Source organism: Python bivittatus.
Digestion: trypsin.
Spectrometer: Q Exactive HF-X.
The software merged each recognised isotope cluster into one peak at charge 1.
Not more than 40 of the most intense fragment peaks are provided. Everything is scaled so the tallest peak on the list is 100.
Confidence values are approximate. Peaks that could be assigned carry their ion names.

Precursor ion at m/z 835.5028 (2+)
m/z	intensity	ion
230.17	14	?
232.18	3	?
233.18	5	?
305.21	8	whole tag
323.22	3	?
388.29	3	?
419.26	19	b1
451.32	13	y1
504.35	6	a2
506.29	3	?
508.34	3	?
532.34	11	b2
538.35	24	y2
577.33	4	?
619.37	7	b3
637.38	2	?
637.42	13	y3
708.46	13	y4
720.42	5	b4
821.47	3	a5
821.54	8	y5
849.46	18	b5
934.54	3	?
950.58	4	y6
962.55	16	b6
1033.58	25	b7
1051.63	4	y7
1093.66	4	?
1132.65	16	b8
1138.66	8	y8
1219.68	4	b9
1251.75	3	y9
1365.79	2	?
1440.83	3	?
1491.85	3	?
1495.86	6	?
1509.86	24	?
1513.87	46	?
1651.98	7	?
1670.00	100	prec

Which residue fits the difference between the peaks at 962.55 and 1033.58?
gap=71.03; residue=alanine (A); residue mass=71.04

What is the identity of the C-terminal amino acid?
Lysine (K)

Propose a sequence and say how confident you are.
[+304.2071]-NISTELAVSK[+304.2071] (0.99)

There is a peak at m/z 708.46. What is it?
The peak at m/z 708.46 comes from y4, that is, the last 4 residues (AVSK), charge 1+.

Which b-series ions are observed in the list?
b1, b2, b3, b4, b5, b6, b7, b8 and b9.

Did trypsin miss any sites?
It has none.

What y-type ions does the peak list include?
y1, y2, y3, y4, y5, y6, y7, y8 and y9.